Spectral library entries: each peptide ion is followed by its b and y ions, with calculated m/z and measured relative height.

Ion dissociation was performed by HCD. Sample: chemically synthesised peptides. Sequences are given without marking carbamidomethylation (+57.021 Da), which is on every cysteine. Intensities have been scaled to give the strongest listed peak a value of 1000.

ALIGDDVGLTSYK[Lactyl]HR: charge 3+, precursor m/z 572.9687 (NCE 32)
175.119: 506 y1
185.128: 1000 b2
298.213: 2 b3
312.178: 57 y2
381.698: 10 y5(2+)
432.222: 49 y6(2+)
470.261: 17 b5
488.764: 17 y7(2+)
512.294: 55 y3
517.275: 106 y8(2+)
566.809: 63 y9(2+)
585.288: 48 b6
624.323: 72 y10(2+)
675.357: 85 y4
681.836: 18 y11(2+)
710.347: 252 y12(2+)
762.389: 111 y5
766.889: 50 y13(2+)
854.462: 5 b9
863.437: 185 y6
955.509: 8 b10
976.521: 73 y7
1033.542: 293 y8
1132.611: 12 y9
1205.605: 139 b12
1247.638: 8 y10
1362.665: 2 y11
1419.686: 7 y12

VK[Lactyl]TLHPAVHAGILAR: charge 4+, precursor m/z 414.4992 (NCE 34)
175.119: 549 y1
201.123: 504 b3(2+)
246.156: 179 y2
300.192: 257 b2
335.538: 65 y10(3+)
359.240: 483 y3
369.224: 459 y7(2+)
401.239: 276 b3
410.240: 70 b7(2+)
418.759: 85 y8(2+)
454.277: 72 y9(2+)
472.324: 180 y4
502.804: 449 y10(2+)
514.324: 37 b4
519.307: 71 y14(3+)
528.303: 39 b9(2+)
529.346: 1000 y5
600.383: 953 y6
651.382: 125 b5
737.442: 475 y7
819.472: 263 b7
836.510: 133 y8
907.547: 59 y9
918.541: 104 b8
1004.600: 358 y10

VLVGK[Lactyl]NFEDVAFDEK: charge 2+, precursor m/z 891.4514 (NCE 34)
147.113: 134 y1
213.160: 1000 b2
276.155: 270 y2
312.228: 50 b3
369.250: 39 b4
391.182: 260 y3
538.251: 345 y4
569.366: 40 b5
609.288: 555 y5
708.356: 244 y6
823.383: 222 y7
952.426: 235 y8
1099.494: 316 y9
1213.537: 400 y10
1413.653: 69 y11
1470.675: 332 y12
1569.743: 93 y13

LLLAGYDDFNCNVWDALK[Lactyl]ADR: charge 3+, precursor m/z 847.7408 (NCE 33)
175.119: 467 y1
227.175: 462 b2
290.146: 117 y2
340.259: 181 b3
361.183: 215 y3
411.297: 47 b4
561.299: 186 y4
631.381: 27 b6
674.383: 219 y5
745.420: 433 y6
746.408: 176 b7
860.447: 673 y7
861.435: 298 b8
1008.504: 113 b9
1046.526: 1000 y8
1122.547: 39 b10
1145.595: 129 y9
1259.638: 86 y10